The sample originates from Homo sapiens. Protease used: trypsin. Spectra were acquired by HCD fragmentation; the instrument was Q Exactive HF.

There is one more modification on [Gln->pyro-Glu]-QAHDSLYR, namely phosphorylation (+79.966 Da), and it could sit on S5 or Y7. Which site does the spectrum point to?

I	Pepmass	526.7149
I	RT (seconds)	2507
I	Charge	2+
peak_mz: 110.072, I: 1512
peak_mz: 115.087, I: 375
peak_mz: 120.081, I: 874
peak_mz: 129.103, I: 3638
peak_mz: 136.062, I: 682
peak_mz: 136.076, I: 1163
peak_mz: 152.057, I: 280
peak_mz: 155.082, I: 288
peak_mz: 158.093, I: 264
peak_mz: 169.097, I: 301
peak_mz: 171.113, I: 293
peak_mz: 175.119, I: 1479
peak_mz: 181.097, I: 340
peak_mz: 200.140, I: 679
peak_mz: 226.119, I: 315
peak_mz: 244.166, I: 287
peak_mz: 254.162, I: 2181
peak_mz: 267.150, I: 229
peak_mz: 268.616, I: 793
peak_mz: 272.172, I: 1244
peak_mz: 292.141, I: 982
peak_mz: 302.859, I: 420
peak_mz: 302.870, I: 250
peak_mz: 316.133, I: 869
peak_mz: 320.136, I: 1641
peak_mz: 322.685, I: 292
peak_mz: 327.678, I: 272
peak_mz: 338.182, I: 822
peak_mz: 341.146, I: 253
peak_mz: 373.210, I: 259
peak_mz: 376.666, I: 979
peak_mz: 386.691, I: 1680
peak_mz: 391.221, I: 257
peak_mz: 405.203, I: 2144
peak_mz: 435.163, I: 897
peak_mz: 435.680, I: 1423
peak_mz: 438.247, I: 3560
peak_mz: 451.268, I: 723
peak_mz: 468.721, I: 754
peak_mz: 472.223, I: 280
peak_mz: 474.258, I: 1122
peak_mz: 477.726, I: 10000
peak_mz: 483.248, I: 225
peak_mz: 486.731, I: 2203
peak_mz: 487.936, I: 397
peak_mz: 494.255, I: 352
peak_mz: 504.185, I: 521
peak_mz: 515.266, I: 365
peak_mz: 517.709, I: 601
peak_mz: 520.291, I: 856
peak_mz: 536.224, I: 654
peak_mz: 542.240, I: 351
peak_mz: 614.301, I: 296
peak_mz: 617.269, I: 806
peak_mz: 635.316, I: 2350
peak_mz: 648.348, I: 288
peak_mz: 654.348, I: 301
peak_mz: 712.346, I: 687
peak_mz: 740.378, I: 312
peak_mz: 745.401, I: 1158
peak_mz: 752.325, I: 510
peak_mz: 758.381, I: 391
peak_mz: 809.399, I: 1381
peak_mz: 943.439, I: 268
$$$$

What is seen for y2 at 338.182 and y3 at 451.268 fits S5 and does not fit Y7. Modified at S5: [Gln->pyro-Glu]-QAHDS[Phospho]LYR.

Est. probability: 0.99
Identified fragments:
* 477.726 = p-H3PO4 2+
* 635.316 = y5-H3PO4
* 386.691 = y6-H3PO4 2+
* 320.136 = b3
* 110.072 = immonium H
* 175.119 = y1
* 435.680 = y6 2+
* 136.076 = immonium Y
* 292.141 = a3
* 435.163 = b4
* 520.291 = y4-H3PO4
* 338.182 = y2
* 617.269 = b6-H3PO4
* 451.268 = y3
* 517.709 = p-H2O 2+
* 504.185 = b5-H3PO4
* 155.082 = a2
* 158.093 = y1-NH3